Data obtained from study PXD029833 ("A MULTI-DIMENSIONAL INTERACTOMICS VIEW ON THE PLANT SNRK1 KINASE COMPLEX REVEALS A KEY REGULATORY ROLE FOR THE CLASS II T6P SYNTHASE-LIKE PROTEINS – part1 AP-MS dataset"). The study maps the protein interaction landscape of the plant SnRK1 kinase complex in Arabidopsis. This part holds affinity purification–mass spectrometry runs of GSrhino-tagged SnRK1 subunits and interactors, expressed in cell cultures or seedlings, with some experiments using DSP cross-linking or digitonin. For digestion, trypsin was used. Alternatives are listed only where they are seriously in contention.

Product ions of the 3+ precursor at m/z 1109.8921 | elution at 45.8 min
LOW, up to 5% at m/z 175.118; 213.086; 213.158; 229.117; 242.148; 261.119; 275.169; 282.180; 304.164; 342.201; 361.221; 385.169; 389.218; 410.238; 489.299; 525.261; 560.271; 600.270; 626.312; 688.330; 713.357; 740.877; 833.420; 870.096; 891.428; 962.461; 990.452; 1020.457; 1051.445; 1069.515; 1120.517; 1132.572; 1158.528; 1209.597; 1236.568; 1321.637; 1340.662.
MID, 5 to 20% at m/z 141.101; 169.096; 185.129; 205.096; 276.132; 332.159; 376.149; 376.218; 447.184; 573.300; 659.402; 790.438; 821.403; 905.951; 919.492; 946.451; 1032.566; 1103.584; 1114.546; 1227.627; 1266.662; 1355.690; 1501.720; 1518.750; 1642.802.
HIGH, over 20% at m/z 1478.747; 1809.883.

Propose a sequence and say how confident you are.
GFAIGNGLTDPALQYPAYPDYALEMGLITQK
Posterior probability: 99%

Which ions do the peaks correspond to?
141.10 → internal PA-28
169.10 → internal PA
185.13 → internal AI
205.10 → b2
213.09 → internal DP
242.15 → internal LQ
261.12 → internal YP
275.17 → y2
276.13 → b3
282.18 → internal PAL
332.16 → internal YPA
361.22 → a4
376.15 → internal YPD
376.22 → y3
385.17 → internal TDPA
389.22 → b4
410.24 → internal PALQ
447.18 → internal AYPD
489.30 → y4
560.27 → b6
573.30 → internal PALQY
600.27 → b7-17
659.40 → y6
713.36 → b8-17
790.44 → y7
821.40 → y14(2+)
919.49 → y8
946.45 → b10
1032.57 → y9
1114.55 → b12
1209.60 → b13-18
1227.63 → b13
1266.66 → y11
1355.69 → b14
1478.75 → y13
1501.72 → b15-17
1518.75 → b15
1809.88 → y16

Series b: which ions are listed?
b2, b3, b4, b6, b10, b12, b13, b14 and b15.